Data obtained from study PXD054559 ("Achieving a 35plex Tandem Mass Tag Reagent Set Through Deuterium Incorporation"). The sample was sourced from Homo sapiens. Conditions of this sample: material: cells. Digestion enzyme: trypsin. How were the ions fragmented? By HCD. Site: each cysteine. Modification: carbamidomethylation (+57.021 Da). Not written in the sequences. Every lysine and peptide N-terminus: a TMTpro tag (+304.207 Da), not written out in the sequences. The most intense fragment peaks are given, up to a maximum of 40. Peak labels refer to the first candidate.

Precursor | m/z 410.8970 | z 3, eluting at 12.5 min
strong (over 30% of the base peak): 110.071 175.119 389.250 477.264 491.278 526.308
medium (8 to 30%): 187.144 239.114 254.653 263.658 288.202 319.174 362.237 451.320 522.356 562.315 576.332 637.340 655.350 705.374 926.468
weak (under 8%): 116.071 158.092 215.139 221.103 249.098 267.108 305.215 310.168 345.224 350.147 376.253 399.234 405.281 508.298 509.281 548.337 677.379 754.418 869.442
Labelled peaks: 175.119 -> y1 | 288.202 -> y2 | 389.250 -> y3 | 526.308 -> y4 | 263.658 -> y4++ | 655.350 -> y5 | 754.418 -> y6 | 869.442 -> y7 | 362.237 -> b1 | 477.264 -> b2 | 576.332 -> b3 | 705.374 -> b4 | 158.092 -> y1-NH3 | 508.298 -> y4-H2O | 509.281 -> y4-NH3 | 254.653 -> y4-H2O++ | 637.340 -> y5-H2O | 319.174 -> y5-H2O++ | 548.337 -> a3 | 677.379 -> a4 | 187.144 -> internal-TI-CO | 215.139 -> internal-TI | 221.103 -> internal-HT-H2O | 239.114 -> internal-HT | 249.098 -> internal-EH-H2O | 267.108 -> internal-EH | 110.071 -> imm(H) | 305.215 -> tag ion
Sequence: GDVEHTIR
How sure: 99%
Modifications: only the fixed ones
Calculated monoisotopic mass: 1229.6689 Da
Mass error: +0.2 ppm
Bonds covered: 7 of 7
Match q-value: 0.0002
Protein match: GMP reductase 2 (GMPR2, Q9P2T1)
Position in protein: 299-306
Organism: Homo sapiens
Neutral mass: 1229.669 Da
Order not fixed by the main ion series: none